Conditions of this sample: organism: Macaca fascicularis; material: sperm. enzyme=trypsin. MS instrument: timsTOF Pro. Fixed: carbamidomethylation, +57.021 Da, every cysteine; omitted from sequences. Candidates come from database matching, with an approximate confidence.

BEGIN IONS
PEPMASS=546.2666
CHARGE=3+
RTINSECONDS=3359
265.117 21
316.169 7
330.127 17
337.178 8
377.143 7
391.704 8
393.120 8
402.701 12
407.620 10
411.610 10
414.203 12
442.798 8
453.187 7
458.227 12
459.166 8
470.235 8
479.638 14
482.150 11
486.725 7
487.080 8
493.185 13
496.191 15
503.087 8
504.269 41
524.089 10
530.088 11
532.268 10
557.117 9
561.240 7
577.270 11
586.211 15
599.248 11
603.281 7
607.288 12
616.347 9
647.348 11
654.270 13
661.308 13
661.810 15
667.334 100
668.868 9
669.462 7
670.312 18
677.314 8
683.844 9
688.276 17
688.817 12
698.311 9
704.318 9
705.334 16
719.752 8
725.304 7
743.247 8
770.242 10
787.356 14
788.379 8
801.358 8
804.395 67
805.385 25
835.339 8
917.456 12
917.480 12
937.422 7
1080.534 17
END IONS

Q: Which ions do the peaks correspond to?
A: 504.27: y4; 667.33: y5 +Y; 804.40: y6 +H; 402.70: y6²⁺; 917.48: y7 +L; 1080.53: y8 +Y; 705.33: y11²⁺ +AEE; 787.36: y6-NH3; 532.27: y8-NH3²⁺; 661.31: y10-NH3²⁺; 330.13: internal AEE; 577.27: internal YLHY; 661.81: y10-NH3²⁺+i

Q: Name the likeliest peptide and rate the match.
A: NLAEEYLHYLSER, secure

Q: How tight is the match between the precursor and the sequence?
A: By calculation the m/z is 546.2704, which means an error of -6.9 ppm.

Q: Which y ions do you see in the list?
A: y4, y5, y6, y7, y8 and y11.

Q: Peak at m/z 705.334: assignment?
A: m/z 705.334 is due to y11²⁺, that is, the last 11 residues (AEEYLHYLSER), charge 2+.

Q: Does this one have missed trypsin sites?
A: Missed sites: 0.